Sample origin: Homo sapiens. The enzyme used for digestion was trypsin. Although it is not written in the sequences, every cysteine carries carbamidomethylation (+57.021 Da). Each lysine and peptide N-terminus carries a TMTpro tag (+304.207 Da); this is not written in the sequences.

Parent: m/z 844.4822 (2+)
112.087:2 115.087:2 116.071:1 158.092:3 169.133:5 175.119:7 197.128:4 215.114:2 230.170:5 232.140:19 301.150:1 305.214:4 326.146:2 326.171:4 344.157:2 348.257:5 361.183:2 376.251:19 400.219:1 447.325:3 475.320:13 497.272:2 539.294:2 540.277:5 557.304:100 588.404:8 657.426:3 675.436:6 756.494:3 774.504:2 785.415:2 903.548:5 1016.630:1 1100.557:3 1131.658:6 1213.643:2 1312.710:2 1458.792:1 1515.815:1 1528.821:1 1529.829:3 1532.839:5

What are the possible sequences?
AVLSVELDPVEGR 99%

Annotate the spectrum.
y5 = 557.30 | y2 = 232.14 | b1 = 376.25 | b2 = 475.32 | b3 = 588.40 | y1 = 175.12 | b8 = 1131.66 | b4 = 675.44 | y5-NH3 = 540.28 | a1 = 348.26 | int PV-CO = 169.13 | b6 = 903.55 | int PV = 197.13 | int LDP = 326.17 | tag ion = 305.21 | y1-NH3 = 158.09 | b5-H2O = 756.49 | y10 = 1100.56 | b4-H2O = 657.43 | a2 = 447.33 | b5 = 774.50 | y11 = 1213.64 | y5-H2O = 539.29 | y7 = 785.42 | y12 = 1312.71 | y3-NH3 = 344.16 | imm. R-NH3 = 112.09 | y3 = 361.18 | y2-NH3 = 215.11 | b7 = 1016.63

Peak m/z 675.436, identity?
Assignment for m/z 675.436: b4, i.e. the first 4 residues (AVLS), charge 1+.

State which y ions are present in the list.
y1, y2, y3, y5, y7, y10, y11 and y12.